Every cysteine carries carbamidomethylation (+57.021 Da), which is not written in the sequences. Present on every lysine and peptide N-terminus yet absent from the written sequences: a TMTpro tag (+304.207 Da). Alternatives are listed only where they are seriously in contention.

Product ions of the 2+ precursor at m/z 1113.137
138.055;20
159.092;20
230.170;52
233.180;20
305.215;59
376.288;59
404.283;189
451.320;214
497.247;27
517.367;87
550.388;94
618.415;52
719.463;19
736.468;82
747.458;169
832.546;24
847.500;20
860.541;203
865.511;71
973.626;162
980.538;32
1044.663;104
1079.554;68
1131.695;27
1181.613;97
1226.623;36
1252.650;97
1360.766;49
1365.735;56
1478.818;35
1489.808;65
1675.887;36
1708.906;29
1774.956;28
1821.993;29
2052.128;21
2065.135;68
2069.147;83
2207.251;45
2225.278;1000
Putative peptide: VLTELLASNDEWVK, 99%
Formula: C89[13C]14H167N19[15N]4O30
Explained intensity: 88%
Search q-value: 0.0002
Precursor neutral mass: 2224.259 Da
Fragment ions:
imm W: 159.09
whole tag: 305.22
a1: 376.29
b1: 404.28
y1: 451.32
b2: 517.37
y2: 550.39
b3: 618.42
a4: 719.46
y3: 736.47
b4: 747.46
a5: 832.55
y4-H2O: 847.50
b5: 860.54
y4: 865.51
b6: 973.63
y5: 980.54
b7: 1044.66
b8: 1131.70
y7: 1181.61
y8: 1252.65
b10: 1360.77
y9: 1365.74
y10: 1478.82
b11: 1489.81
b12: 1675.89
y12: 1708.91
b13: 1774.96
y13: 1821.99
parent: 2225.28

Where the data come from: Sample organism: Rattus norvegicus. Sample details: material: hippocampus; time: young adult (8 weeks old at start); tmt mix: ethanol gavage and water gavage rats; fraction: 9. Proteolysis: trypsin. Instrument used: Q Exactive HF.